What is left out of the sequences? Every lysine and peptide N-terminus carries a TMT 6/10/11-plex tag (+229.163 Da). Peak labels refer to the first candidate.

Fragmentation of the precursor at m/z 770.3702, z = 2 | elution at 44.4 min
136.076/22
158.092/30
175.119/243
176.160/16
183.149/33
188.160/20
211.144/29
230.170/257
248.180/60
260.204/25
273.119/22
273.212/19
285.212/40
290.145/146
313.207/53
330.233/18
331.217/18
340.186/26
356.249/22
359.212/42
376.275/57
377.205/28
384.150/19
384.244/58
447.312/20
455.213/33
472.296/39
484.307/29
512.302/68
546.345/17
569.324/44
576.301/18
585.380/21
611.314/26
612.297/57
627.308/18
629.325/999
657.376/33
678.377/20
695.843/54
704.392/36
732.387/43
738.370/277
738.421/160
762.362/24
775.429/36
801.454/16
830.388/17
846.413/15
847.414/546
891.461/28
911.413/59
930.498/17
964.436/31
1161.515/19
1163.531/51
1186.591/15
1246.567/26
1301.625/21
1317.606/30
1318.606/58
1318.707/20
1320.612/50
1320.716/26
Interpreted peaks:
- y5, 629.325
- b6-CH4SO, 847.414
- precursor-CH4SO++, 738.370
- tag ion, 230.170
- y1, 175.119
- y2, 290.145
- b3-CH4SO, 512.302
- b6, 911.413
- b2-CH4SO, 384.244
- y5-NH3, 612.297
- y10, 1163.531
- b4-CH4SO, 569.324
- b5-CH4SO, 732.387
- internal DPLE, 455.213
- y8, 964.436
- y1-NH3, 158.092
- b1, 377.205
- internal PLE, 340.186
- y5-H2O, 611.314
- y2-NH3, 273.119
- imm Y, 136.076
- b10-CH4SO, 1301.625
- b3, 576.301
- b9-CH4SO, 1186.591
Rank 1: M[Oxidation]AQGYDPLEDR (confident, 99%)
PTMs: oxidation on M1 | Chemical formula: C62[13C]4H103N16[15N]O23S | Share of listed intensity explained: 71% | Bond coverage: 5 of 10 | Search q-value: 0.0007

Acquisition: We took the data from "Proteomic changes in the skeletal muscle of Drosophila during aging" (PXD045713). The sample analysed here came from Drosophila melanogaster. Recorded for this sample: run type: fraction series; strain: w1118; material: thorax (skeletal muscle), male; mixed conditions: age 1 week and 8 weeks; fraction: 7. For digestion, trypsin was used. These are HCD spectra acquired on Orbitrap Fusion.